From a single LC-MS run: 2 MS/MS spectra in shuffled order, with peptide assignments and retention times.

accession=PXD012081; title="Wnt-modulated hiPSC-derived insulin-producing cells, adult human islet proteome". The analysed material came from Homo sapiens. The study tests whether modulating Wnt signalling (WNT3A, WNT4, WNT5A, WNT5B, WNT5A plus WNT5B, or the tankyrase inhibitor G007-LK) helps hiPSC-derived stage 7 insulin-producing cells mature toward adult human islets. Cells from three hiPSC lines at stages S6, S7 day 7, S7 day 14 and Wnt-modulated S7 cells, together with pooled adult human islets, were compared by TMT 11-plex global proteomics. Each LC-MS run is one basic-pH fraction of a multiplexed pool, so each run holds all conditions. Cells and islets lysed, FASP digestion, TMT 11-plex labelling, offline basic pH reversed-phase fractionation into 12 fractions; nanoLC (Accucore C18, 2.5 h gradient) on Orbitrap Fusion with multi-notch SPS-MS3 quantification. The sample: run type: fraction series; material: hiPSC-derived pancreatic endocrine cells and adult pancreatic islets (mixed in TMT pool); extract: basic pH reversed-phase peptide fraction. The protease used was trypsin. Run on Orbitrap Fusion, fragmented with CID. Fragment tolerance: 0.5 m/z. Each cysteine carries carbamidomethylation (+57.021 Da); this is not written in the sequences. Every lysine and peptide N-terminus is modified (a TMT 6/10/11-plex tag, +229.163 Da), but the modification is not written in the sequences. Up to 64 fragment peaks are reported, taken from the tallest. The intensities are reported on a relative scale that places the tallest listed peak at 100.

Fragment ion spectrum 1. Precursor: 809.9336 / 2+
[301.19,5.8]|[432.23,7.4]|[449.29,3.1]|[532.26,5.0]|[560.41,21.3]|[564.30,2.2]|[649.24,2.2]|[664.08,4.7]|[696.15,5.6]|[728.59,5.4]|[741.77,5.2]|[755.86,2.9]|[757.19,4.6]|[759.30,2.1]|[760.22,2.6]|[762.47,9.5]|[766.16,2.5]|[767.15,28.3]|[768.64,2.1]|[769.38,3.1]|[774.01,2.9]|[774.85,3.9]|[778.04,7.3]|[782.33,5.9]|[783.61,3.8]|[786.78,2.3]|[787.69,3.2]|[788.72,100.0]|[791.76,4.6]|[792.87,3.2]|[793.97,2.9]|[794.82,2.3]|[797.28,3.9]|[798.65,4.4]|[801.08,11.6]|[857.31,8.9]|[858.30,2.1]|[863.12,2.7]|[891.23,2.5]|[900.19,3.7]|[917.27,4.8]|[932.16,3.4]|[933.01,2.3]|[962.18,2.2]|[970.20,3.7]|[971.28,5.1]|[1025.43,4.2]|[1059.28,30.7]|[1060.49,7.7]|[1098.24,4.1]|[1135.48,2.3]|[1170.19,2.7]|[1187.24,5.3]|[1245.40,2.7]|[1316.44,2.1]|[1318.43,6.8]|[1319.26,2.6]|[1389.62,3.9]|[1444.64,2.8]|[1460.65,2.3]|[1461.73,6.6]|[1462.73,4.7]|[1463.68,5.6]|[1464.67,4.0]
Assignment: AMQPAEIQFAQR
Certainty: secure
Annotated peaks:
mz,ion
301.19,b1
432.23,b2
532.26,a3
560.41,b3
649.24,y5
762.47,y6
801.08,parent-H2O^2
857.31,b6
858.30,b6 isotope
1059.28,y9
1444.64,b11
RT (min): 64.5

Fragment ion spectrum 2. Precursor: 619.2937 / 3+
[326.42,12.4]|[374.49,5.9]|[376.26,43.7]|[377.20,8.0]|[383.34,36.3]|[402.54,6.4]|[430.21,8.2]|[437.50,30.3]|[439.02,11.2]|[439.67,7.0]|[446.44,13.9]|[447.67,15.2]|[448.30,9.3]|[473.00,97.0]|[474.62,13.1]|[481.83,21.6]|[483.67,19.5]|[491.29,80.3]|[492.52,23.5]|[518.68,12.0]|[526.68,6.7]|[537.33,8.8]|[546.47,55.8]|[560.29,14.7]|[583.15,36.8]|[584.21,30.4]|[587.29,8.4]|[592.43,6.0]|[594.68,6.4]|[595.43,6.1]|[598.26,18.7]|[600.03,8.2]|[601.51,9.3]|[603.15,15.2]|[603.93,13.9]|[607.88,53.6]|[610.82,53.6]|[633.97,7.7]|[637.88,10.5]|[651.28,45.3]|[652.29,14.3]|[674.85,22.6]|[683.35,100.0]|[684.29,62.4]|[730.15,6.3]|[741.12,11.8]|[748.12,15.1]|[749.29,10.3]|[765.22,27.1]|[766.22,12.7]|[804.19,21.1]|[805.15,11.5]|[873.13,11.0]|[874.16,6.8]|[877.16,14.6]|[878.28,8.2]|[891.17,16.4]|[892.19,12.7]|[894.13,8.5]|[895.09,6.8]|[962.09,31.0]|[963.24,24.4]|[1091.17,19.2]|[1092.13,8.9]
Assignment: CVADESAENCDK
Certainty: secure
Annotated peaks:
mz,ion
376.26,y1
377.20,y1 isotope
383.34,y4^2
402.54,b5^2
446.44,b6^2
447.67,y5^2
481.83,b7^2
491.29,y2
526.68,y7^2
546.47,b8^2
560.29,b3
603.15,b9^2
651.28,y3
652.29,y3 isotope
683.35,b10^2
741.12,b11^2
748.12,y4-NH3
765.22,y4
766.22,y4 isotope
804.19,b5
805.15,b5 isotope
877.16,y5-NH3
878.28,y5-NH3 isotope
891.17,b6
894.13,y5
962.09,b7
963.24,b7 isotope
1091.17,b8
1092.13,b8 isotope
RT (min): 17.0